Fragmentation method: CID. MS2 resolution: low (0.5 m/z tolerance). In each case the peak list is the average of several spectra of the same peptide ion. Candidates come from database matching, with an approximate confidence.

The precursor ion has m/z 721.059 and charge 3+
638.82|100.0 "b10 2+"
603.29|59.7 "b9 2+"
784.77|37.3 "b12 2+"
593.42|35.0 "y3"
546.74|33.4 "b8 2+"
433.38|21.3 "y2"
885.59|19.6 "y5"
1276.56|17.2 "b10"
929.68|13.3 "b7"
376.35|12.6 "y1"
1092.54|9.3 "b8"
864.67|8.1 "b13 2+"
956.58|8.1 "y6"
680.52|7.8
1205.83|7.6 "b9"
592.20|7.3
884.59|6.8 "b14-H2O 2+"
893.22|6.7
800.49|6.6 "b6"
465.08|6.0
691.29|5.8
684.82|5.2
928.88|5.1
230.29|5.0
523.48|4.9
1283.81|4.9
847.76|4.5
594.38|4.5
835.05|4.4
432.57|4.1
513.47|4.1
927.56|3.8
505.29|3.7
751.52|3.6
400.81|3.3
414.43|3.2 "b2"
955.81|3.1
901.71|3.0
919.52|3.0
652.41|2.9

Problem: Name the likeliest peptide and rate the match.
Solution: (tmt)-IALTTAEYLAYEC(cam)GK(tmt)
Confidence in the match: confident

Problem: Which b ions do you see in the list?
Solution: b2, b6, b7, b8, b9, b10, b12 and b13.